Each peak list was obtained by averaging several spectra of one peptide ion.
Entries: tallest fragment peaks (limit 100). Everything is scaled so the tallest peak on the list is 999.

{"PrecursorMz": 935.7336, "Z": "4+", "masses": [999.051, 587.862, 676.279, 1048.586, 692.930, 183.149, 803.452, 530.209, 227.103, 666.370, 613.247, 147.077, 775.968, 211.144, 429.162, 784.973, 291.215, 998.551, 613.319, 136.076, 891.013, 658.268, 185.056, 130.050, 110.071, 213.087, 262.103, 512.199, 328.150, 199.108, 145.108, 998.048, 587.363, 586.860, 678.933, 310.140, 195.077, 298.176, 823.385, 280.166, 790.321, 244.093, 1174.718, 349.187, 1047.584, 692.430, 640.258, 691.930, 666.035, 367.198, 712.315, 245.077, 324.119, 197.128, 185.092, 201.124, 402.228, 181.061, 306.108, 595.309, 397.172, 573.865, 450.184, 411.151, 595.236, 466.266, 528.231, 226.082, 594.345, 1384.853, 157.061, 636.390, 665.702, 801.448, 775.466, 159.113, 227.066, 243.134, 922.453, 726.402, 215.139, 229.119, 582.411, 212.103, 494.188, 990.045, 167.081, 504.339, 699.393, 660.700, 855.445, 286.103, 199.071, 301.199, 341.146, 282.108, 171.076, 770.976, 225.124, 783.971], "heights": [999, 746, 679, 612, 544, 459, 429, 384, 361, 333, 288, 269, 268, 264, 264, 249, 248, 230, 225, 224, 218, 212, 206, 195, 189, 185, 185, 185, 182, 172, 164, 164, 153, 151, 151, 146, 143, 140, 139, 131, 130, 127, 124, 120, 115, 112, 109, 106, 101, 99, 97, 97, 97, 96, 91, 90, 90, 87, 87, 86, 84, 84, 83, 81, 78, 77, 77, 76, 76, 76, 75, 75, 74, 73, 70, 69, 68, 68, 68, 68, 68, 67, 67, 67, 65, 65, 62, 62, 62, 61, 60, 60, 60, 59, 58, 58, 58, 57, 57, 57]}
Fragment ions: 130.050: y1-NH3+ | 145.108: intact tag | 147.077: y1+ | 167.081: SP-H2O internal | 183.149: PL-CO internal | 185.092: SP internal | 197.128: VP internal | 199.108: PE-CO internal | 201.124: LS internal | 211.144: PL internal | 212.103: NP internal | 213.087: PD internal | 215.139: EI-CO internal | 225.124: EI-H2O internal | 227.103: PE internal | 229.119: VE internal | 243.134: EI internal | 244.093: y2-H2O+ | 245.077: y2-NH3+ | 262.103: y2+ | 280.166: LPS-H2O internal | 298.176: LPS internal | 301.199: b3++ | 310.140: PET-H2O internal | 328.150: PET internal | 341.146: ENP internal | 397.172: PSPD internal | 402.228: b5++ | 429.162: PDTD internal | 450.184: y4+ | 504.339: b2+ | 528.231: PDTDV internal | 530.209: PETSD internal | 582.411: VK(+144.10)PL internal | 587.862: b7++ | 594.345: b13+++ | 613.247: PSPDTD internal | 613.319: PLSSVE internal | 636.390: b8++ | 658.268: y6-H2O+ | 666.370: b15+++ | 676.279: y6+ | 692.930: b9++ | 699.393: b16+++ | 775.466: a5+ | 775.968: b11-H2O++ | 784.973: b11++ | 790.321: y7+ | 803.452: b5+ | 891.013: b13++ | 990.045: b15-H2O++ | 999.051: b15++ | 1048.586: b16++ | 1174.718: b7+ | 1384.853: b9+
Proposed peptide: (+144.10)-K(+144.10)SPSDVK(+144.10)PLPSPDTDVPLSSVEIENPETSDQ - very strong
Mods: an iTRAQ 4-plex tag on the N-terminus, an iTRAQ 4-plex tag on K1 and an iTRAQ 4-plex tag on K7 | Matched intensity: 70% | Residues whose order the peaks leave open: K1-S2, S4-D5, V6-K7, P10-S11, P12-D13, T14-D15, P17-E24, P26-E27, T28-S29

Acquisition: The sample was obtained from Plasmodium falciparum. MS/MS fragmentation: HCD.